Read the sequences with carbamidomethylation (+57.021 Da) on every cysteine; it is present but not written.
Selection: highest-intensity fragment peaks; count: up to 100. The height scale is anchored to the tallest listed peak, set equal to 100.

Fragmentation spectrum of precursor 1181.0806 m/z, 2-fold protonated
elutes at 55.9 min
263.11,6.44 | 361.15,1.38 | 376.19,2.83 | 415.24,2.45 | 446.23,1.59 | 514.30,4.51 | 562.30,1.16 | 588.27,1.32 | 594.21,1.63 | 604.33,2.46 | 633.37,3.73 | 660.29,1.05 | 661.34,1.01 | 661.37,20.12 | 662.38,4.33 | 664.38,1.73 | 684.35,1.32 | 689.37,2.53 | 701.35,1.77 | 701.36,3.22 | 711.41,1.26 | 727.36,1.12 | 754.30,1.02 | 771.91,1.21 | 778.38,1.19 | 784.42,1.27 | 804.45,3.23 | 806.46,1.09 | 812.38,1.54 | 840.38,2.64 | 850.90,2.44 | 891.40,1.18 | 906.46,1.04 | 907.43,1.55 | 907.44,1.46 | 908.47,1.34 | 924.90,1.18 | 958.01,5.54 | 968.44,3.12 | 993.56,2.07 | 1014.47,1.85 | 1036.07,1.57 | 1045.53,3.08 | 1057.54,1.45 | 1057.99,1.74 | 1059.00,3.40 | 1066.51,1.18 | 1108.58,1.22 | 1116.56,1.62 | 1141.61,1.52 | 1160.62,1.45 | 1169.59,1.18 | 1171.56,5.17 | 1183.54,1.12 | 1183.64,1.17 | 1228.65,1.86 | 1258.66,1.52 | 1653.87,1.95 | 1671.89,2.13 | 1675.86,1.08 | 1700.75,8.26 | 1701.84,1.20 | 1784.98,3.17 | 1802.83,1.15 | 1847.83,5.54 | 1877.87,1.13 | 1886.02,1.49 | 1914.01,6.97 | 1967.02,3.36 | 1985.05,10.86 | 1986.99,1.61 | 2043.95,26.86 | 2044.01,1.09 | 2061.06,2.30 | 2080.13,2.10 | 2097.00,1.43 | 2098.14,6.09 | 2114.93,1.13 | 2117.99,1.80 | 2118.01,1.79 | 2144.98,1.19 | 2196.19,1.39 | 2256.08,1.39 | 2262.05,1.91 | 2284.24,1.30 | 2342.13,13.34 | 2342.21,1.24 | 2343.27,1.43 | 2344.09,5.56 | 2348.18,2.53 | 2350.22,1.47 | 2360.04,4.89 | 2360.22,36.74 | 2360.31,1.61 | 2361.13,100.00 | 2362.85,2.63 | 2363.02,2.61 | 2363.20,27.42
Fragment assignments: 1171.56 = y(10), 1700.75 = y(15), 1847.83 = y(16) +F, 2043.95 = y(18) +PV, 1057.99 = y(19)²⁺ +A, 2262.05 = y(20) +F, 415.24 = b(4), 514.30 = b(5) +V, 661.37 = b(6) +F, 2097.00 = y(19)-H2O, 633.37 = a(6), 2361.13 = precursor
Best hit: VFAPVFPGTNCEYDTLNAFAK
Match confidence: strong
Modified residues: only the fixed ones | Matched intensity: 41% | Cleavages seen: 7 of 20 | Order taken from the database: P7-C11, E12-K21

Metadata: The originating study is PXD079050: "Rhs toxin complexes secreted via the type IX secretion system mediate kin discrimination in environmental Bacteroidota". The sample material stems from Chryseobacterium nematophagum. Conditions of this sample: material: culture supernatant (secreted proteins); genotype: wild type; time: overnight culture; extract: TCA precipitation. Digestion was done with trypsin. The data come from timsTOF HT.